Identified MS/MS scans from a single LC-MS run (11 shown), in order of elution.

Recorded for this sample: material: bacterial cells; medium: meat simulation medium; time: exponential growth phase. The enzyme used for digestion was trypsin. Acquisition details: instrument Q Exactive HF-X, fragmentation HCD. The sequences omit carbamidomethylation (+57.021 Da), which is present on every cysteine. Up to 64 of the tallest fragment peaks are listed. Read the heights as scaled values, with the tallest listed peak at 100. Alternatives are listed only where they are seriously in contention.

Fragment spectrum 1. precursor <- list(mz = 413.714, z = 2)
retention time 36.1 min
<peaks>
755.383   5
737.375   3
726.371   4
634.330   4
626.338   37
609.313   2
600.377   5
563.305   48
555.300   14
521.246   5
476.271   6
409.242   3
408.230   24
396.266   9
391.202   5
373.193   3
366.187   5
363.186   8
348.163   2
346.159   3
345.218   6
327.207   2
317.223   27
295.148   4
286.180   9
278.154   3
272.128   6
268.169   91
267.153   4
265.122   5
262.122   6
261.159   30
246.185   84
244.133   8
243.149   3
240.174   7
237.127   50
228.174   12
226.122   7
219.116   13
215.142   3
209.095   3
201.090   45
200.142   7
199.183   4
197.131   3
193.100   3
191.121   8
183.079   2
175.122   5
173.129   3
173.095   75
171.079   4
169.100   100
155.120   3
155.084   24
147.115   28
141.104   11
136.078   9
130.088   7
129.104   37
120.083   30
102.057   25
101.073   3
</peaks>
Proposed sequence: AEAFFNK (99%)
Observed mass: 825.413 Da
Explained peaks: 102.06 (imm E) | 120.08 (imm F) | 129.10 (y1-18) | 130.09 (y1-17) | 147.12 (y1) | 173.10 (a2) | 183.08 (b2-18) | 201.09 (b2) | 243.15 (y2-18) | 244.13 (a3) | 261.16 (y2) | 272.13 (b3) | 278.15 (y4^2) | 348.16 (int EAF) | 366.19 (int AFF) | 391.20 (y3-17) | 408.23 (y3) | 555.30 (y4) | 609.31 (y5-17) | 626.34 (y5) | 737.38 (y6-18) | 755.38 (y6)

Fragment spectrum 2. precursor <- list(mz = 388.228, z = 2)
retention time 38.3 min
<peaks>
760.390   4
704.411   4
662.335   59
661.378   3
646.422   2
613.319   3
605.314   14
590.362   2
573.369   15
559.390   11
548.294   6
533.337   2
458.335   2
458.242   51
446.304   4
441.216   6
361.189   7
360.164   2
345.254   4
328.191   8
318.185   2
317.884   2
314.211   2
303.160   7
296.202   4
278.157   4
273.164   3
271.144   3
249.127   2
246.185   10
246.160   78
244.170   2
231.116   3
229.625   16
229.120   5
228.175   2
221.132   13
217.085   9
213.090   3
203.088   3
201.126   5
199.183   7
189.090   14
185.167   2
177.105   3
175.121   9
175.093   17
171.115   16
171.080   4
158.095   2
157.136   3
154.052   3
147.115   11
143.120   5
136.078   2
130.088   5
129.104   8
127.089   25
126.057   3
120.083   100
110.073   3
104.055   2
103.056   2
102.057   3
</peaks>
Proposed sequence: AMDIVVK (90%)
Observed mass: 774.441 Da
Explained peaks: 104.06 (imm M) | 129.10 (y1-18) | 130.09 (y1-17) | 147.12 (y1) | 175.09 (a2) | 203.09 (b2) | 228.18 (y2-18) | 246.19 (y2) | 345.25 (y3) | 458.34 (y4) | 573.37 (y5) | 704.41 (y6)
Probable co-eluting peptide: IGFPDAR (2+), giving 171.12 (b2) | 175.12 (y1) | 246.16 (y2) | 318.19 (b3) | 361.19 (y3) | 458.24 (y4) | 605.31 (y5) | 662.34 (y6)

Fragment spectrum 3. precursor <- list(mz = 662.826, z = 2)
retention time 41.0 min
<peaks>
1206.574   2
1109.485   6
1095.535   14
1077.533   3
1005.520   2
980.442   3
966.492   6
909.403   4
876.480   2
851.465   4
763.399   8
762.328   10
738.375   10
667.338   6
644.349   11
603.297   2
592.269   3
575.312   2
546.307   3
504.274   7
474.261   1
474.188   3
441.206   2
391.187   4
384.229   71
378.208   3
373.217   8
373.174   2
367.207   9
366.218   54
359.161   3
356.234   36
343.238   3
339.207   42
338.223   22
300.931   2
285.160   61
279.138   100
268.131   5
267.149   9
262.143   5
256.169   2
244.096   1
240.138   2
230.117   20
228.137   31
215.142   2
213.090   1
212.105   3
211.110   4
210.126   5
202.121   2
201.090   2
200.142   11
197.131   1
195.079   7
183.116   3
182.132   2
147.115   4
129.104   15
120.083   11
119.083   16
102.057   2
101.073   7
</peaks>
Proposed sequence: TQEDIAYLEDK (90%)
Observed mass: 1323.637 Da
Explained peaks: 101.07 (imm Q) | 102.06 (imm E) | 129.10 (y1-18) | 147.12 (y1) | 202.12 (a2) | 212.11 (b2-18) | 213.09 (b2-17) | 230.12 (b2) | 262.14 (y2) | 359.16 (b3) | 373.17 (y3-18) | 391.19 (y3) | 474.19 (b4) | 504.27 (y4) | 603.30 (y10-18^2) | 667.34 (y5) | 738.38 (y6) | 851.47 (y7) | 966.49 (y8) | 1077.53 (y9-18) | 1095.54 (y9) | 1206.57 (y10-17)
Probable co-eluting peptide: RNMTGSDFAEITSTTPEK (3+), giving 474.26 (y4) | 575.31 (y5) | 762.33 (b7) | 763.40 (y7) | 876.48 (y8) | 909.40 (b8) | 980.44 (b9) | 1005.52 (y9) | 1109.49 (b10)

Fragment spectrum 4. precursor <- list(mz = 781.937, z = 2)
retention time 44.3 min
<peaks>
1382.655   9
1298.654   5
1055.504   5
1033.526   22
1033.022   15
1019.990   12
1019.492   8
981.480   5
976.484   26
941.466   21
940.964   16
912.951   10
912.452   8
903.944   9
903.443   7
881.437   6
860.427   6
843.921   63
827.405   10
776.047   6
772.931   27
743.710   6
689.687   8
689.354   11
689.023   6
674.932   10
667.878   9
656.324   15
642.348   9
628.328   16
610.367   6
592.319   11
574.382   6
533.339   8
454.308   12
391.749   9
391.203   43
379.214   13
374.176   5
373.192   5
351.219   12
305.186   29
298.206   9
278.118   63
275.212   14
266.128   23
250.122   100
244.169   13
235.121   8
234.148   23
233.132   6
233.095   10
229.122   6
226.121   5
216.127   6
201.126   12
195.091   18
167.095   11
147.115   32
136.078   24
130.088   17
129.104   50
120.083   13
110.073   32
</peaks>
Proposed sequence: EVDFDKLQEAIKK (90%)
Observed mass: 1561.859 Da
Explained peaks: 120.08 (imm F) | 129.10 (y1-18) | 130.09 (y1-17) | 147.12 (y1) | 201.13 (a2) | 229.12 (b2) | 275.21 (y2) | 610.37 (y10^2) | 667.88 (y11^2) | 772.93 (precursor-18^2)
Probable co-eluting peptide: NYLAGHPYQDVTRPFYDASK (3+), giving 234.15 (y2) | 278.12 (b2) | 305.19 (y3) | 391.20 (b3) | 656.32 (b6) | 827.41 (y7) | 1298.65 (y11)

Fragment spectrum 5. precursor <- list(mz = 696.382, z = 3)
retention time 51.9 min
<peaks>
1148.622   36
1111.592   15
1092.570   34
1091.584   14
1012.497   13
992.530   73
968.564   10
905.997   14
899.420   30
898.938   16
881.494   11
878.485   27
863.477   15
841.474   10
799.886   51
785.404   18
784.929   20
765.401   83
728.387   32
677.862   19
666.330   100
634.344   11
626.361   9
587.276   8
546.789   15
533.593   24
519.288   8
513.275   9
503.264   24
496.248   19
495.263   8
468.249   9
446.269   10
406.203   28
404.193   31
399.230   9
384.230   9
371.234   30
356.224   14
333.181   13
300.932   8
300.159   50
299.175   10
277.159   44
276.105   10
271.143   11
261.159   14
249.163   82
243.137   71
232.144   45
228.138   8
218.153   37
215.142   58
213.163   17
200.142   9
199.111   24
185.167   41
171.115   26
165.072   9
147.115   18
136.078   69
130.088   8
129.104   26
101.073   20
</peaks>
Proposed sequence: YLELLTSGVTEHQAVIDAK (99%)
Observed mass: 2086.124 Da
Explained peaks: 101.07 (imm Q) | 129.10 (y1-18) | 130.09 (y1-17) | 136.08 (imm Y) | 147.12 (y1) | 200.14 (y2-18) | 218.15 (y2) | 249.16 (a2) | 277.16 (b2) | 299.18 (int QAV) | 333.18 (y3) | 356.22 (int LEL) | 406.20 (b3) | 446.27 (y4) | 519.29 (b4) | 634.34 (y12^2) | 677.86 (y13^2) | 728.39 (y14^2) | 784.93 (y15^2) | 841.47 (y16^2) | 863.48 (y8-18) | 881.49 (y8) | 906.00 (y17^2) | 992.53 (y9-18) | 1111.59 (y10)
Probable co-eluting peptide: LEGVNLVYVGDGR (2+), giving 232.14 (y2) | 243.14 (b2) | 300.16 (b3) | 399.23 (b4) | 404.19 (y4) | 503.26 (y5) | 513.28 (b5) | 626.36 (b6) | 666.33 (y6) | 765.40 (y7) | 878.49 (y8) | 1148.62 (y11)

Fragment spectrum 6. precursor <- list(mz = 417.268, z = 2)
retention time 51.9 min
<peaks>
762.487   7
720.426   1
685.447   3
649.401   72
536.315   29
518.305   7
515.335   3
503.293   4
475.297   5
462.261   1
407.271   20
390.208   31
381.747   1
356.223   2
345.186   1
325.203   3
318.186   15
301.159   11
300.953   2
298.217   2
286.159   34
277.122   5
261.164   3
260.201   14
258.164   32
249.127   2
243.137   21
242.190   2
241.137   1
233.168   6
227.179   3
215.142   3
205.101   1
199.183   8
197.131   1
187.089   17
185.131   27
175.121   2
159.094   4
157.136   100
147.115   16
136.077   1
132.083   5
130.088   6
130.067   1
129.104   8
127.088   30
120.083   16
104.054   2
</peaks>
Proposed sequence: ALIEFIK (99%)
Observed mass: 832.521 Da
Explained peaks: 120.08 (imm F) | 129.10 (y1-18) | 130.09 (y1-17) | 147.12 (y1) | 157.14 (a2) | 185.13 (b2) | 199.18 (int LI-28) | 215.14 (int IE-28) | 227.18 (int LI) | 233.17 (int FI-28) | 242.19 (y2-18) | 243.14 (int IE) | 249.13 (int EF-28) | 260.20 (y2) | 261.16 (int FI) | 277.12 (int EF) | 298.22 (b3) | 325.20 (y5^2) | 356.22 (int LIE) | 381.75 (y6^2) | 390.21 (int IEF) | 407.27 (y3) | 503.29 (int LIEF) | 518.31 (y4-18) | 536.32 (y4) | 649.40 (y5) | 762.49 (y6)

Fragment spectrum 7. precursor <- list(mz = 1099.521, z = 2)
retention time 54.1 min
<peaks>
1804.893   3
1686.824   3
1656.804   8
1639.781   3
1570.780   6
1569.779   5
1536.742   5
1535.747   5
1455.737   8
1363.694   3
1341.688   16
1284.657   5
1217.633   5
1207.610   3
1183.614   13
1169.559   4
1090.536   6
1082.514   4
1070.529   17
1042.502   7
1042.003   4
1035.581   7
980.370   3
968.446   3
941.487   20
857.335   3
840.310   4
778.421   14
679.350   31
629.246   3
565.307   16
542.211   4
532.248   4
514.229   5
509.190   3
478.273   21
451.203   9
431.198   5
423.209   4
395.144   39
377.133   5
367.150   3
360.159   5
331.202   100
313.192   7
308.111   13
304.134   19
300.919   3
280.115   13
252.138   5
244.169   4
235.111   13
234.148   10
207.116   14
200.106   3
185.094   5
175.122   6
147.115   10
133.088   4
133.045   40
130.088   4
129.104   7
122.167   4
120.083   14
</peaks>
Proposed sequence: SFCFSNNGTLEYVNSFPSK (90%)
Observed mass: 2197.027 Da
Explained peaks: 120.08 (imm F) | 129.10 (y1-18) | 130.09 (y1-17) | 133.05 (imm C(cam)) | 147.12 (y1) | 185.09 (int PS) | 207.12 (a2) | 234.15 (y2) | 235.11 (b2) | 280.12 (int FC-28) | 308.11 (int FC) | 313.19 (y3-18) | 331.20 (y3) | 367.15 (a3) | 377.13 (b3-18) | 395.14 (b3) | 478.27 (y4) | 509.19 (int CFSN) | 542.21 (b4) | 565.31 (y5) | 629.25 (b5) | 679.35 (y6) | 778.42 (y7) | 840.31 (b7-17) | 857.34 (b7) | 941.49 (y8) | 1070.53 (y9) | 1183.61 (y10) | 1284.66 (y11) | 1341.69 (y12) | 1455.74 (y13) | 1569.78 (y14) | 1570.78 (y14 isotope) | 1639.78 (y15-17) | 1656.80 (y15)

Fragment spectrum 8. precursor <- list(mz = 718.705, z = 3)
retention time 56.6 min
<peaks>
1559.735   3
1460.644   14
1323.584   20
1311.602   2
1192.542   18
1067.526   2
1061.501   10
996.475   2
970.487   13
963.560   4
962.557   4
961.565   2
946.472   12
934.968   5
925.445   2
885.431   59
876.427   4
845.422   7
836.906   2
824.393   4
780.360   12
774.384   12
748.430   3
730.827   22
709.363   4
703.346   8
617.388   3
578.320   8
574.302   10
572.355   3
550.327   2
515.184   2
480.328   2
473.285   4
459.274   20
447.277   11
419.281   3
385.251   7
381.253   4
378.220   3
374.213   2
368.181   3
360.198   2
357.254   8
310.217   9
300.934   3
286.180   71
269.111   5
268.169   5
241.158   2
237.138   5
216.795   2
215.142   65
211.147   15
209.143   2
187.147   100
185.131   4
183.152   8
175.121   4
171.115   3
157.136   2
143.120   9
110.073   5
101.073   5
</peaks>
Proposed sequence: TLAVPIVHMMDTAAEDGNIR (99%)
Observed mass: 2153.093 Da
Explained peaks: 110.07 (imm H) | 143.12 (int AV-28) | 157.14 (int LA-28) | 171.12 (int AV) | 175.12 (y1) | 183.15 (int PI-28) | 185.13 (int LA) | 187.15 (a2) | 209.14 (int VH-28) | 211.15 (int PI) | 215.14 (b2) | 237.14 (int VH) | 268.17 (b3-18) | 269.11 (int HM) | 286.18 (b3) | 310.22 (int VPI) | 357.25 (a4) | 368.18 (int VHM) | 381.25 (int LAVP) | 385.25 (b4) | 447.28 (int PIVH) | 459.27 (y4) | 515.18 (int HMMD) | 574.30 (y5) | 578.32 (int PIVHM) | 703.35 (y6) | 709.36 (int PIVHMM) | 730.83 (y13^2) | 774.38 (y7) | 780.36 (y14^2) | 836.91 (y15^2) | 845.42 (y8) | 876.43 (y16-18^2) | 885.43 (y16^2) | 925.45 (b18-17^2) | 934.97 (y17^2) | 946.47 (y9) | 962.56 (b9) | 963.56 (b9 isotope) | 970.49 (y18^2) | 1061.50 (y10) | 1192.54 (y11) | 1323.58 (y12) | 1460.64 (y13)

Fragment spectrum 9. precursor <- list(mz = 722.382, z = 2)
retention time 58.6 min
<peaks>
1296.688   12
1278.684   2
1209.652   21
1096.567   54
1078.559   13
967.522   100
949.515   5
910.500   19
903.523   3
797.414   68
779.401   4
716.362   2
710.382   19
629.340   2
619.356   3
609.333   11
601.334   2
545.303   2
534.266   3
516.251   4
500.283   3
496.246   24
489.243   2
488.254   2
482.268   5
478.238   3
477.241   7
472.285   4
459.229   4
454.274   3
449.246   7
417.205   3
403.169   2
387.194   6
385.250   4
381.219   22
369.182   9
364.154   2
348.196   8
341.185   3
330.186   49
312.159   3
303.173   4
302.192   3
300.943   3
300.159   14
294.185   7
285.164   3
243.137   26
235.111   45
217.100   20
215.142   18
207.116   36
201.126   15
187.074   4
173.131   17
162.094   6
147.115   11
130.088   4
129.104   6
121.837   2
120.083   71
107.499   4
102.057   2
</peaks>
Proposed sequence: FSLEGLSTIDSFK (99%)
Observed mass: 1442.749 Da
Explained peaks: 102.06 (imm E) | 120.08 (imm F) | 129.10 (y1-18) | 130.09 (y1-17) | 147.12 (y1) | 173.13 (int SL-28) | 187.07 (int EG) | 201.13 (int SL) | 207.12 (a2) | 215.14 (int TI) | 217.10 (b2-18) | 235.11 (b2) | 243.14 (int LE) | 294.19 (y2) | 300.16 (int LEG) | 330.19 (b3-18) | 348.20 (b3) | 381.22 (y3) | 387.19 (int SLEG) | 417.21 (int STID) | 449.25 (a4) | 459.23 (b4-18) | 477.24 (b4) | 478.24 (y4-18) | 496.25 (y4) | 516.25 (b5-18) | 534.27 (b5) | 609.33 (y5) | 629.34 (b6-18) | 710.38 (y6) | 779.40 (y7-18) | 797.41 (y7) | 910.50 (y8) | 949.52 (y9-18) | 967.52 (y9) | 1078.56 (y10-18) | 1096.57 (y10) | 1209.65 (y11) | 1278.68 (y12-18) | 1296.69 (y12)

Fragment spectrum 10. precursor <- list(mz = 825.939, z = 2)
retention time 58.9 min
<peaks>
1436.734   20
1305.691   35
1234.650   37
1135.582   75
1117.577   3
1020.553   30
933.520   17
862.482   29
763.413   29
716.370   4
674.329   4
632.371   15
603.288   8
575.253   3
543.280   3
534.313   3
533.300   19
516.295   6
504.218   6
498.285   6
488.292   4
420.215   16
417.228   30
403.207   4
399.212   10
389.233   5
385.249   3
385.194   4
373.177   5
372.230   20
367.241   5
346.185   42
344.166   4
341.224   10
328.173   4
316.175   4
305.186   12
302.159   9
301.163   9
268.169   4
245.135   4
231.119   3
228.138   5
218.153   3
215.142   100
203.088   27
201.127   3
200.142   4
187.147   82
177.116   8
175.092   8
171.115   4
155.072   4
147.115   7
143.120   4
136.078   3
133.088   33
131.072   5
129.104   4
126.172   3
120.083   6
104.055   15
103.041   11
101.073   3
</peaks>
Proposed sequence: TLMAVDSAVMVIDSAK (99%)
Observed mass: 1649.863 Da
Explained peaks: 104.06 (imm M) | 129.10 (y1-18) | 143.12 (int AV-28) | 147.12 (y1) | 171.12 (int AV) | 175.09 (int MA-28) | 187.15 (a2) | 200.14 (y2-18) | 201.13 (y2-17) | 203.09 (int MA) | 215.14 (b2) | 218.15 (y2) | 231.12 (int VM) | 245.14 (int LM) | 302.16 (int MAV) | 305.19 (y3) | 316.18 (int LMA) | 328.17 (b3-18) | 346.19 (b3) | 373.18 (int AVDS) | 399.21 (b4-18) | 420.22 (y4) | 498.29 (b5-18) | 516.30 (b5) | 533.30 (y5) | 632.37 (y6) | 763.41 (y7) | 862.48 (y8) | 933.52 (y9) | 1020.55 (y10) | 1117.58 (y11-18) | 1135.58 (y11) | 1234.65 (y12) | 1305.69 (y13) | 1436.73 (y14)

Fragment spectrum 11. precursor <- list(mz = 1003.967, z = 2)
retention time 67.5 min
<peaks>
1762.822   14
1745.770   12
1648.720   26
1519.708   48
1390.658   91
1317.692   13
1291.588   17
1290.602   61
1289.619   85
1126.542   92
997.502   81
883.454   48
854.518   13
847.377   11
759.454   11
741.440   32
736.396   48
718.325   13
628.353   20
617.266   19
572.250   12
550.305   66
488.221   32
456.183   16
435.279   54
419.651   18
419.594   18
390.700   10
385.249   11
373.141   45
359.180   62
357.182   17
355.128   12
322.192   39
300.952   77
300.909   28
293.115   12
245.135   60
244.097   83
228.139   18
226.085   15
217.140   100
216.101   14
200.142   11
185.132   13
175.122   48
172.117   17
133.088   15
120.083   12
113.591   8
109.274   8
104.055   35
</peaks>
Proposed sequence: MLNEETYENFWDLFR (99%)
Observed mass: 2005.919 Da
Explained peaks: 104.06 (imm M) | 120.08 (imm F) | 175.12 (y1) | 200.14 (int LN-28) | 216.10 (int NE-28) | 217.14 (a2) | 226.09 (int NE-18) | 228.14 (int LN) | 244.10 (int NE) | 245.14 (b2) | 293.12 (int YE) | 322.19 (y2) | 355.13 (int NEE-18) | 357.18 (int LNE) | 359.18 (b3) | 373.14 (int NEE) | 435.28 (y3) | 488.22 (b4) | 550.31 (y4) | 617.27 (b5) | 718.33 (b6) | 736.40 (y5) | 883.45 (y6) | 997.50 (y7) | 1126.54 (y8) | 1289.62 (y9) | 1390.66 (y10) | 1519.71 (y11) | 1745.77 (y13-17)